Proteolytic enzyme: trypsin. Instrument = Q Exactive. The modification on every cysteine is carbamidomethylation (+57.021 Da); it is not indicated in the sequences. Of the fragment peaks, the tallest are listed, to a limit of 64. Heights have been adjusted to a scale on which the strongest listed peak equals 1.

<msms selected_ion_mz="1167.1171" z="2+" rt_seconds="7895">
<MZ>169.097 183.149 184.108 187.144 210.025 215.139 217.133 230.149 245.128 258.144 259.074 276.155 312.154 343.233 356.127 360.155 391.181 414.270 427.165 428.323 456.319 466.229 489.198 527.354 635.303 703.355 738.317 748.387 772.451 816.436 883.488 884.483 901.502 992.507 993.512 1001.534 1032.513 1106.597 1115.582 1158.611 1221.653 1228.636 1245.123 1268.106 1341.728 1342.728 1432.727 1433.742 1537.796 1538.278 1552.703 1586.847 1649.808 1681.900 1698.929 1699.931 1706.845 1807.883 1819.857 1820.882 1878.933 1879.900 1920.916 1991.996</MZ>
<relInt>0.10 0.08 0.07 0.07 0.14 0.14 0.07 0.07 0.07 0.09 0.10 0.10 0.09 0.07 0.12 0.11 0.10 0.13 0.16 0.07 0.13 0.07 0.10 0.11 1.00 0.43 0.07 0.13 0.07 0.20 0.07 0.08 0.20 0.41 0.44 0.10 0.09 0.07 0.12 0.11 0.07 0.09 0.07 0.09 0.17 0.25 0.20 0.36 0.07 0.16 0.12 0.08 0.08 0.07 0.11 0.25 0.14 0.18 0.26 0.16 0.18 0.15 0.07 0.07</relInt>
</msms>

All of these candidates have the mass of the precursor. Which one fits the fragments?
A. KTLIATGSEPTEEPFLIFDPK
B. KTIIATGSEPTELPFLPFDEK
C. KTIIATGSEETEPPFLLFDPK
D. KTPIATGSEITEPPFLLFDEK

(B)
Per candidate, the matched b and y ions number 8 for A, 15 for B, 7 for C and 4 for D.

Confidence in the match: 99%
Fragment ions: 230.15 = b2; 258.14 = y2-H2O; 276.16 = y2; 343.23 = b3; 360.16 = internal-PFD; 391.18 = y3; 428.32 = a4; 456.32 = b4; 489.20 = internal-PFDE; 527.35 = b5; 635.30 = y5; 748.39 = y6; 772.45 = b8; 883.49 = b9-H2O; 884.48 = b9-NH3; 901.50 = b9; 992.51 = y8; 993.51 = y8 M+1; 1158.61 = parent-NH3 2+; 1228.64 = b12; 1341.73 = b13; 1342.73 = b13 M+1; 1432.73 = y12; 1681.90 = b16-NH3; 1698.93 = b16